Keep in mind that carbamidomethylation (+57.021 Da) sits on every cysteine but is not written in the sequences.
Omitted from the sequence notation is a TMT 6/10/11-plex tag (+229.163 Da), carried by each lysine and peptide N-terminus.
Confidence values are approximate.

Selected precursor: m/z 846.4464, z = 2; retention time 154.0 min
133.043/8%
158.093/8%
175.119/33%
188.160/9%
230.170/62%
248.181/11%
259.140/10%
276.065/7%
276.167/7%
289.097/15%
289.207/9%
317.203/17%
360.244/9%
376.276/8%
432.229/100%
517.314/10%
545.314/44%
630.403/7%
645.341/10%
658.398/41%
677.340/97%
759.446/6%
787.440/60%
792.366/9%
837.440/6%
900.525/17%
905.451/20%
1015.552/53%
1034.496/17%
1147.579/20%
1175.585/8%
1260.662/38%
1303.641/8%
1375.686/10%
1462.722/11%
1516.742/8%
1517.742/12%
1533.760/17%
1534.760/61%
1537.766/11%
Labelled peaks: 175.12 -> y1, 276.17 -> y2, 517.31 -> y4, 677.34 -> y5, 792.37 -> y6, 905.45 -> y7, 1034.50 -> y8, 1147.58 -> y9, 1260.66 -> y10, 1375.69 -> y11, 317.20 -> b1, 432.23 -> b2, 545.31 -> b3, 658.40 -> b4, 787.44 -> b5, 900.53 -> b6, 1015.55 -> b7, 1175.59 -> b8, 1303.64 -> b9, 158.09 -> y1-17, 259.14 -> y2-17, 289.21 -> a1, 630.40 -> a4, 759.45 -> a5, 837.44 -> p-18^2, 276.07 -> internal DC, 289.10 -> internal CQ, 133.04 -> Imm-C(cam), 230.17 -> tag ion
Sequence: SDLLELDCQLTR
Est. probability: 0.99
Modified residues: only the fixed ones
Molecular formula: C68[13C]4H123N18[15N]O25S
Mass error: +1.2 ppm
Matched intensity: 82%
Bond coverage: 11 of 11
Species: Homo sapiens
Order taken from the database: none

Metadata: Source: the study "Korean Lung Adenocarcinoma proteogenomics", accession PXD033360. The sample originates from Homo sapiens. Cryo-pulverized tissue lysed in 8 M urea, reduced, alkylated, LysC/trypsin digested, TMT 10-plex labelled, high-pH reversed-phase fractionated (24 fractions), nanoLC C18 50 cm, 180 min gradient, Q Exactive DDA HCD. The sample: material: lung tissue; clinical group: never-smoker lung adenocarcinoma without EGFR or ALK alteration; extract: tryptic peptides, high-pH reversed-phase fraction, global proteome; fraction: 6. Digestion was done with trypsin. MS instrument: Q Exactive | fragmentation: HCD.